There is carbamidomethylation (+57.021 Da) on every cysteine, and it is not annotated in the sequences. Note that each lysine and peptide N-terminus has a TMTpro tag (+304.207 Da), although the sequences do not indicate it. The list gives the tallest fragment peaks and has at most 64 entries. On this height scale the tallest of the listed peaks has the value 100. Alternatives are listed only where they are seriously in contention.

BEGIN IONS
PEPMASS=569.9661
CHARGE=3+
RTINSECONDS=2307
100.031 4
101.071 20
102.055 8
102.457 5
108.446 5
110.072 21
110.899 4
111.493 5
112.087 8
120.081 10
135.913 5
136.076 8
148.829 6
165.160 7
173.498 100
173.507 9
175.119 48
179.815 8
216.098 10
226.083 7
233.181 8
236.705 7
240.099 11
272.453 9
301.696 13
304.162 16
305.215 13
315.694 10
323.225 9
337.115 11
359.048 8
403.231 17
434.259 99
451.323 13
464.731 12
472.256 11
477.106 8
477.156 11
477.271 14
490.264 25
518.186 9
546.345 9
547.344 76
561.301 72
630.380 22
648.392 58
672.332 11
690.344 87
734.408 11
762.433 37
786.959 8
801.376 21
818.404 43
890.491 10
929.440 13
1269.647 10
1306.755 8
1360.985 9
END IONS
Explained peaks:
m/z 175.119: y1 +R
m/z 304.162: y2 +E
m/z 403.231: y3 +V
m/z 490.264: y4 +S
m/z 561.301: y5 +A
m/z 690.344: y6 +E
m/z 818.404: y7 +Q
m/z 434.259: b1 +E
m/z 547.344: b2 +L
m/z 648.392: b3 +T
m/z 762.433: b4 +N
m/z 890.491: b5 +Q
m/z 472.256: y4-18
m/z 672.332: y6-18
m/z 801.376: y7-17
m/z 929.440: y8-17
m/z 464.731: y8-18^2
m/z 630.380: b3-18
m/z 216.098: internal TN
m/z 101.071: immonium Q
m/z 102.055: immonium E
m/z 112.087: immonium R-17
m/z 305.215: tag ion
Rank 1: ELTNQQEASVER - near certain, 99%
PTMs: only the fixed ones
Error: +0.3 ppm
Intensity explained: 65%
Bonds covered: 11 of 11
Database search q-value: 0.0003
Source protein: Dynactin subunit 1 (Dctn1, O08788)
Residues: 533-544

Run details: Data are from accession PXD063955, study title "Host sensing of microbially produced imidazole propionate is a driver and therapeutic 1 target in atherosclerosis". The biological material was derived from Mus musculus. Enzyme used for proteolysis: trypsin. The instrument in this experiment was Orbitrap Fusion; ions were fragmented by HCD.